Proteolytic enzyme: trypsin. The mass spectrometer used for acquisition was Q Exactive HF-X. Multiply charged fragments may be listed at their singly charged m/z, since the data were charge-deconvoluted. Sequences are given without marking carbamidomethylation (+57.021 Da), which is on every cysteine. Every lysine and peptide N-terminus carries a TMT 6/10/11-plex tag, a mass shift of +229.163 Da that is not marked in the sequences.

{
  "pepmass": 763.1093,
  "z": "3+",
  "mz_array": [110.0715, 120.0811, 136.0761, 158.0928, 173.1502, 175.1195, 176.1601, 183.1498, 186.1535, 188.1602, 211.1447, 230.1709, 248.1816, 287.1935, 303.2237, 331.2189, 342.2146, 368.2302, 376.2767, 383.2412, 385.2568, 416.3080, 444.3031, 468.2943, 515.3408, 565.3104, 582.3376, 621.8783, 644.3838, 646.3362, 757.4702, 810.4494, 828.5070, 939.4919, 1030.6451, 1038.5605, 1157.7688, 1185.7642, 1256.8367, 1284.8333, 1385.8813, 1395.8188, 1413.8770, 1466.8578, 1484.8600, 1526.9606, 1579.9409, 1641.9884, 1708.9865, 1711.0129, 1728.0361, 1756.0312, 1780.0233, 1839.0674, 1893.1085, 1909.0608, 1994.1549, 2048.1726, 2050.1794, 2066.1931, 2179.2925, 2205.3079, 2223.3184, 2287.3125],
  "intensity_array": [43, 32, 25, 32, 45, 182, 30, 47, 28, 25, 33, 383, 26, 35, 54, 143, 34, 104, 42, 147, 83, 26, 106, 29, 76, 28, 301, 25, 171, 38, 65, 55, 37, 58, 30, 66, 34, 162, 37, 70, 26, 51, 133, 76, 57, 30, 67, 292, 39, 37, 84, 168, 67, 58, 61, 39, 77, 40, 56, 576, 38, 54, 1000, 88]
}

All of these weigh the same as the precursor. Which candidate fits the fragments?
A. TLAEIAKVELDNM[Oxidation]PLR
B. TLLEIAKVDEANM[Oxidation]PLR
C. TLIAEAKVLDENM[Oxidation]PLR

Candidate A: TLAEIAKVELDNM[Oxidation]PLR.

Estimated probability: 0.99
Peak identities:
  158.0928 y1-NH3+
  175.1195 y1+
  230.1709 whole tag
  303.2237 a1+
  331.2189 b1+
  368.2302 y3-NH3+
  385.2568 y3+
  416.3080 a2+
  444.3031 b2+
  468.2943 y4-CH4SO+
  515.3408 b3+
  582.3376 y5-CH4SO+
  644.3838 b4+
  646.3362 y5+
  757.4702 b5+
  810.4494 y7-CH4SO+
  828.5070 b6+
  939.4919 y8-CH4SO+
  1038.5605 y9-CH4SO+
  1157.7688 a7+
  1185.7642 b7+
  1256.8367 a8+
  1284.8333 b8+
  1385.8813 a9+
  1395.8188 y10-CH4SO+
  1413.8770 b9+
  1466.8578 y11-CH4SO+
  1526.9606 b10+
  1579.9409 y12-CH4SO+
  1641.9884 b11+
  1708.9865 y13-CH4SO+
  1728.0361 a12+
  1756.0312 b12+
  1780.0233 y14-CH4SO+
  1839.0674 b13-CH4SO+
  1893.1085 y15-CH4SO+
  2287.3125 precursor+